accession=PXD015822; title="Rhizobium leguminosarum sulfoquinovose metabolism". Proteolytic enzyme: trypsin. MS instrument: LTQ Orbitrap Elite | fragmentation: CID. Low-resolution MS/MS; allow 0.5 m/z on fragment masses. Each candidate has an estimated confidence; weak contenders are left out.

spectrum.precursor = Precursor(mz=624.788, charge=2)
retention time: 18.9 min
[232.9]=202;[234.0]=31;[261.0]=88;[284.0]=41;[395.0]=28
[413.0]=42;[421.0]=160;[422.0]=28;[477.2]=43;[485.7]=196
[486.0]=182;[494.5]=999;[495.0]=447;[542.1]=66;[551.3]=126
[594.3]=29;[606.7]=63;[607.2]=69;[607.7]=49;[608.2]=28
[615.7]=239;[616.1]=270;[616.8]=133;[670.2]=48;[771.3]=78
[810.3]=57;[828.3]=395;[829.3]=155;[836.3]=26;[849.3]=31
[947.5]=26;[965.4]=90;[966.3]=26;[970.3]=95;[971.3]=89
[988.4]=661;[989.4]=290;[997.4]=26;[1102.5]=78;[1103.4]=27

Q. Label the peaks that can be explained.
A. {"y2 +HK": 284.0, "y3 +E": 413.0, "y4 +E": 542.1, "y5 +Q": 670.2, "y6 +T": 771.3, "y7 +G": 828.3, "y8 +C[Carbamidomethyl]": 988.4, "y8++": 494.5, "b2 +FI": 261.0, "b3 +C[Carbamidomethyl]": 421.0, "b7": 836.3, "b8 +E": 965.4, "b9 +H": 1102.5, "y3-H2O": 395.0, "y7-H2O": 810.3, "y8-H2O": 970.3, "y8-H2O++": 485.7, "b8-H2O": 947.5, "a2": 232.9, "y9++ or a5": 551.3, "precursor-H2O++": 615.7, "b3 13C": 422.0, "y7 13C": 829.3, "b8 13C": 966.3, "y8 13C": 989.4, "b9 13C": 1103.4}

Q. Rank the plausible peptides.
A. FIC[Carbamidomethyl]GTQEEHK, 0.99

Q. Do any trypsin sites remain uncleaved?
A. Zero.

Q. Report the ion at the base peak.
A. The peak at m/z 494.5 belongs to y8++, i.e. the last 8 residues (CGTQEEHK), charge 2+.